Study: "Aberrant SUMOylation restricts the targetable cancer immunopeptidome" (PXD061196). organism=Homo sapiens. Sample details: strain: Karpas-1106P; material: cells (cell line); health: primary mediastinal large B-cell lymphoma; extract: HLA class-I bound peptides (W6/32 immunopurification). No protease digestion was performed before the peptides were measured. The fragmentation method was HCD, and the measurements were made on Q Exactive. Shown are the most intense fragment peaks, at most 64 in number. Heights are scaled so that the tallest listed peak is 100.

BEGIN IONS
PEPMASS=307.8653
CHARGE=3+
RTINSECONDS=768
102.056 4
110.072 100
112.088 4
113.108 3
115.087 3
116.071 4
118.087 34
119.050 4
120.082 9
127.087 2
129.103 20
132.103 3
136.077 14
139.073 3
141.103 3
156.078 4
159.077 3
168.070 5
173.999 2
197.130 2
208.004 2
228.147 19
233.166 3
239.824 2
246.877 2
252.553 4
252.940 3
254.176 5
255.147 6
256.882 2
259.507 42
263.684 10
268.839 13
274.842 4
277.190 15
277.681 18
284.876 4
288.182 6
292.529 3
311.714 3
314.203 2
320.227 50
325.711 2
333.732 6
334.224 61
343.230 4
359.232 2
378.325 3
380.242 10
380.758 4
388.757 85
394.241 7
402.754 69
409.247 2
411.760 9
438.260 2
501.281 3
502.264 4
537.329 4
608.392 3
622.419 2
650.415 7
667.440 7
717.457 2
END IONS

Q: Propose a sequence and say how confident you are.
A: RAARVIHV
Conf.: 0.98

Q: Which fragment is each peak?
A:
m/z 110.07: imm(H)
m/z 402.75: b7^2+
m/z 334.22: b6^2+
m/z 118.09: y1
m/z 228.15: b2
m/z 277.68: b5^2+
m/z 650.42: b6-NH3
m/z 667.44: b6
m/z 394.24: b7-NH3^2+
m/z 255.15: y2
m/z 112.09: imm(R-NH3)
m/z 537.33: b5-NH3
m/z 438.26: b4-NH3
m/z 325.71: b6-NH3^2+